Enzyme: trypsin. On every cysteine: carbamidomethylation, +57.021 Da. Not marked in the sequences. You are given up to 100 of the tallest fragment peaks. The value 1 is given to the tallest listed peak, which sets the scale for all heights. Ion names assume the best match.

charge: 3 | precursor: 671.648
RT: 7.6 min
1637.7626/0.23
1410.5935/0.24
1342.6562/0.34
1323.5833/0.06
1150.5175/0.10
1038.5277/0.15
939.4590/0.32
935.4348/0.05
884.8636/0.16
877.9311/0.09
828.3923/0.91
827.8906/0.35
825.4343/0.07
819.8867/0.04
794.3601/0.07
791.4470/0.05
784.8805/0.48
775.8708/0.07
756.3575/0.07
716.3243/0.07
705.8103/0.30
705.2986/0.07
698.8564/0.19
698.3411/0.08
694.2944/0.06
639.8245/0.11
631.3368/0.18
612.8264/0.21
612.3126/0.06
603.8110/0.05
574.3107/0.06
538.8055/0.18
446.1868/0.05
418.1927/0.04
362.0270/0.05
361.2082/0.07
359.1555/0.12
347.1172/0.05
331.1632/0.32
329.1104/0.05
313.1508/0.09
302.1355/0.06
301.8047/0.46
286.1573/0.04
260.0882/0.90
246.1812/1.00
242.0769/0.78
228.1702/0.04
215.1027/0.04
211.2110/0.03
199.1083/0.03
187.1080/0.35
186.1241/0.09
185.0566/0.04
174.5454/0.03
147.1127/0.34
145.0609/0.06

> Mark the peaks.
147.1127 [y1 +K], 246.1812 [y2 +V], 361.2082 [y3 +D], 574.3107 [y6 +GGV], 631.3368 [y7 +G], 825.4343 [y9 +GH], 939.4590 [y10 +N], 1038.5277 [y11 +V], 698.3411 [y15 2+], 827.8906 [y18 2+ +SGD], 145.0609 [b2 +GS], 260.0882 [b3 +D], 359.1555 [b4 +V], 446.1868 [b5 +S], 228.1702 [y2-H2O], 603.8110 [y13-NH3 2+], 775.8708 [y17-NH3 2+], 1637.7626 [y18-NH3], 242.0769 [b3-H2O], 331.1632 [a4], 418.1927 [a5], 186.1241 [internal GK], 187.1080 [internal VS], 215.1027 [internal DV], 302.1355 [internal SDV]

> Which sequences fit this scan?
GSDVSGDGDGKVNGHGGGVDVK (prob. 0.99)

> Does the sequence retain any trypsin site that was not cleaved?
Missed cleavages: 1; C-terminal to K11.

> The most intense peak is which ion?
m/z 246.1812 corresponds to y2, i.e. the last 2 residues (VK), charge 1+.